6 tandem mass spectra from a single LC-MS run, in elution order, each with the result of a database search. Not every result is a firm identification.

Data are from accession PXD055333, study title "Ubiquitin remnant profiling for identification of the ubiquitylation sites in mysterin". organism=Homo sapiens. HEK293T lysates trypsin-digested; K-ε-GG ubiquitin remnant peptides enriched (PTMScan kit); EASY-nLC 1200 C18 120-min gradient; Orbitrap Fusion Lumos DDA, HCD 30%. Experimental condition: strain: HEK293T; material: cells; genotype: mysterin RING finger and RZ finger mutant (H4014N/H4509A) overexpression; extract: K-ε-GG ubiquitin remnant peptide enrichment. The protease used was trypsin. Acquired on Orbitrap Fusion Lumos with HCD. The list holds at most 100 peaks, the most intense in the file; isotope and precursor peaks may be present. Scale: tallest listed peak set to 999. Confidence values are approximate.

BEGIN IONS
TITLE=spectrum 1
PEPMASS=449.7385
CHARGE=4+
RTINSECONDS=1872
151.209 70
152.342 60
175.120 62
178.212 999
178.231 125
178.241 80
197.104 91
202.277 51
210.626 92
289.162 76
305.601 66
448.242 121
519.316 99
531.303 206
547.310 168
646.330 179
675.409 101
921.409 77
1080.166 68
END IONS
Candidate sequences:
* GRPHVKPTNYDK(gg)NR: 90%
Mods: a diglycine remnant of ubiquitin on K12
Calculated mass: 1794.9238 Da
Precursor mass error: +0.6 ppm
Backbone bonds with an ion: 6 of 13
Ions assigned: y1 = 175.120, y2 = 289.162, y3 = 531.303, y4 = 646.330, b5 = 547.310, b6 = 675.409, b2-NH3 = 197.104, a5 = 519.316

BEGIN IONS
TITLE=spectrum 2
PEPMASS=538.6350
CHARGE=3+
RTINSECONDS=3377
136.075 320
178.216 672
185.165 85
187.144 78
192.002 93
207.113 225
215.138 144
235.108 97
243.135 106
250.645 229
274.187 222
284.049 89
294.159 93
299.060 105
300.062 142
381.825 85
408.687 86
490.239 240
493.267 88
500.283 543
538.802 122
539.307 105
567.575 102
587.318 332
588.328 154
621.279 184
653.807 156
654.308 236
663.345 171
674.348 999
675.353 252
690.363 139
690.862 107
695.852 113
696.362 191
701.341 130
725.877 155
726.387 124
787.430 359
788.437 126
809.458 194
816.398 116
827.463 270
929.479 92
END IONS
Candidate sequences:
* IEK(gg)GALTLSSPEVR: 90%
Mods: a diglycine remnant of ubiquitin on K3
Calculated mass: 1612.8784 Da
Precursor mass error: +2.9 ppm
Backbone bonds with an ion: 6 of 13
Ions assigned: y2 = 274.187, y4 = 500.283, y4^2 = 250.645, y5 = 587.318, y5^2 = 294.159, y6 = 674.348, y7 = 787.430, b2 = 243.135, b7 = 827.463, b7-H2O = 809.458, a2 = 215.138, y6 isotope = 675.353, y7 isotope = 788.437

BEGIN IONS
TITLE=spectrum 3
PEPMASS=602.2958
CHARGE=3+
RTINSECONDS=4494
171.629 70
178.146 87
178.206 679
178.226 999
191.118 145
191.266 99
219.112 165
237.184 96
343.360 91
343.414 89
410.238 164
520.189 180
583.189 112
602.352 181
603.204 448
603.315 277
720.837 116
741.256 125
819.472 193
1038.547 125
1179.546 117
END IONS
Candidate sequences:
* AFFPC(cam)FDTPAVK(gg)YK: 45%
* AFFPC(cam)FDTPAVKYK(gg): 15%
These differ only in where the modification sits.
Ions assigned, assuming the first: y6 = 819.472, y6^2 = 410.238, b2 = 219.112, a2 = 191.118

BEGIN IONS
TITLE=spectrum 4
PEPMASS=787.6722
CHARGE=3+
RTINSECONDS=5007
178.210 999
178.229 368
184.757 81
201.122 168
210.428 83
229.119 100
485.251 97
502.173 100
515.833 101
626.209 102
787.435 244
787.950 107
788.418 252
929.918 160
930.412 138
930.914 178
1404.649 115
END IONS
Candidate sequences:
* VENC(cam)PDELYDIMK(gg)M(ox)C(cam)WK: 30%
* VENC(cam)PDELYDIM(ox)K(gg)MC(cam)WK: 25%
These differ only in where the modification sits.
Ions assigned, assuming the first: y13^2 = 929.918, b2 = 229.119, a2 = 201.122, y13^2 isotope = 930.412, y13^2 2nd isotope = 930.914

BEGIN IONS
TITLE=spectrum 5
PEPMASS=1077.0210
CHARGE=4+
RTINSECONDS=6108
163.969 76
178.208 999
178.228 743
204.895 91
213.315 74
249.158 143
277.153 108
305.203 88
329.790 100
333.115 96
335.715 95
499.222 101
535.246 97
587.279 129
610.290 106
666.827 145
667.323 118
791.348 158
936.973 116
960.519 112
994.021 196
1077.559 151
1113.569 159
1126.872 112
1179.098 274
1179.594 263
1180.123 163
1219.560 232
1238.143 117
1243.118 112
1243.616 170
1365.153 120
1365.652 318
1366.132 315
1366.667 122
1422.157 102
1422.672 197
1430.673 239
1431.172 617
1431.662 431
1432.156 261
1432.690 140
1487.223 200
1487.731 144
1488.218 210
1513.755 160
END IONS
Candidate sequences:
* YIEEQQATQQLIMDEQDQQLEMVSGSIQVLK(gg)HMSGR: 90%
Mods: a diglycine remnant of ubiquitin on K31
Calculated mass: 4304.0512 Da
Precursor mass error: +0.9 ppm
Backbone bonds with an ion: 11 of 35
Ions assigned: y5 = 587.279, y16^2 = 936.973, y20^2 = 1179.098, y21^2 = 1243.118, y23^2 = 1365.153, y24^2 = 1430.673, y25^2 = 1487.223, b2 = 277.153, b4 = 535.246, b6 = 791.348, b10 = 1219.560, y24-NH3^2 = 1422.157, a2 = 249.158, y20^2 isotope = 1179.594, y21^2 isotope = 1243.616, y23^2 isotope = 1365.652, y24^2 isotope = 1431.172, y24^2 2nd isotope = 1431.662, y24^2 3rd isotope = 1432.156, y25^2 isotope = 1487.731

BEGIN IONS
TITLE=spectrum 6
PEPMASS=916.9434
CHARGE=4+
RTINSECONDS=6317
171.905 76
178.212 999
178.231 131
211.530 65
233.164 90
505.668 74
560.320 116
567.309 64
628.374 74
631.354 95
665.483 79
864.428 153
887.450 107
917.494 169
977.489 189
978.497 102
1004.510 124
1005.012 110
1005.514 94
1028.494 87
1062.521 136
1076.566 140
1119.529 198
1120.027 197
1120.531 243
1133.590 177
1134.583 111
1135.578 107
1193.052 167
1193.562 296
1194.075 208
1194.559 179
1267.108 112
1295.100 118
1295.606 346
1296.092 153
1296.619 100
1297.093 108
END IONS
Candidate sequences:
* FISDKDASIVGFFDDSFSEAHSEFLK(gg)AASNLR: 90%
Mods: a diglycine remnant of ubiquitin on K26
Calculated mass: 3663.7482 Da
Precursor mass error: -1.0 ppm
Backbone bonds with an ion: 10 of 31
Ions assigned: y5 = 560.320, y6 = 631.354, y15^2 = 887.450, y17^2 = 1004.510, y19^2 = 1119.529, y20^2 = 1193.052, y22^2 = 1295.100, b8 = 864.428, b9 = 977.489, b10 = 1076.566, b11 = 1133.590, a2 = 233.164, b9 isotope = 978.497, y17^2 isotope = 1005.012, y17^2 2nd isotope = 1005.514, y19^2 isotope = 1120.027, y19^2 2nd isotope = 1120.531, y20^2 isotope = 1193.562, y22^2 isotope = 1295.606